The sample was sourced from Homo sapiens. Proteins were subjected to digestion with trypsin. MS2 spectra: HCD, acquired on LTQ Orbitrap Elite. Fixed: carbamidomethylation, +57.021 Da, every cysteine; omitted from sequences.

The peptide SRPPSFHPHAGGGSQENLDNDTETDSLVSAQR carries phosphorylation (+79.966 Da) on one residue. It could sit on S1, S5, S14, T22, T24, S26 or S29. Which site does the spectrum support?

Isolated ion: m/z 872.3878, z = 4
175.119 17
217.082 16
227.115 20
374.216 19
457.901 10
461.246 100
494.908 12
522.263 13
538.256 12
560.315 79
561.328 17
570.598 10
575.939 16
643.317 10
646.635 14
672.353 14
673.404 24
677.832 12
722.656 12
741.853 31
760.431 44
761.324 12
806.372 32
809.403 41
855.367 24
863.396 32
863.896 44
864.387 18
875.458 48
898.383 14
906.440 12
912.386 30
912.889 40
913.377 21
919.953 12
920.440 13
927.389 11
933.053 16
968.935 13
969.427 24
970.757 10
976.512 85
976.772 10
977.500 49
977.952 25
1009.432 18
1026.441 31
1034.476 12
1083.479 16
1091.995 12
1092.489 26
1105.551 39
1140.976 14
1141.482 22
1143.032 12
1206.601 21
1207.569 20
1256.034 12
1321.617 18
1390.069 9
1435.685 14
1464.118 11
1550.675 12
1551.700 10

S14 bears the modification, and the peptide is SRPPSFHPHAGGGS[+79.9663]QENLDNDTETDSLVSAQR. The site that agrees with b_16(2+) at 855.367, b_17(2+) at 912.386 and b_19(2+) at 1026.441 is S14 and not T22. The ions b_9(2+) at 522.263, b_6 at 672.353 and b_7 at 809.403 fit S14 and not S5. The ion evidence from y_9 at 976.512, b_19(2+) at 1026.441 and y_10 at 1105.551 matches a modified S14 and not a modification on T24.

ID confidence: 99%
Fragment matches:
- y_4, 461.25
- y_9, 976.51
- y_5, 560.32
- y_8, 875.46
- b_17-98(2+) iso1, 863.90
- y_7, 760.43
- b_7, 809.40
- b_17(2+) iso1, 912.89
- y_10, 1105.55
- b_16-98(2+), 806.37
- b_17-98(2+), 863.40
- b_19(2+), 1026.44
- b_15-98(2+), 741.85
- b_17(2+), 912.39
- b_21-98(2+) iso1, 1092.49
- y_6, 673.40
- b_16(2+), 855.37
- b_21(2+) iso1, 1141.48
- y_11, 1206.60
- b_2-17, 227.12
- y_3, 374.22
- b_28(3+), 1009.43
- y_12, 1321.62
- y_1, 175.12
- internal DT, 217.08
- b_20(2+), 1083.48
- b_6, 672.35
- y_13, 1435.69
- b_21(2+), 1140.98
- b_18(2+), 968.94
- b_9(2+), 522.26
- b_14-98(2+), 677.83
- b_21-98(2+), 1092.00
- b_20(3+), 722.66
- b_18-98(2+), 919.95
- y_14, 1550.68
- b_20-98(2+), 1034.48
- b_23(2+), 1256.03
- b_27(2+), 1464.12
- b_13(2+), 643.32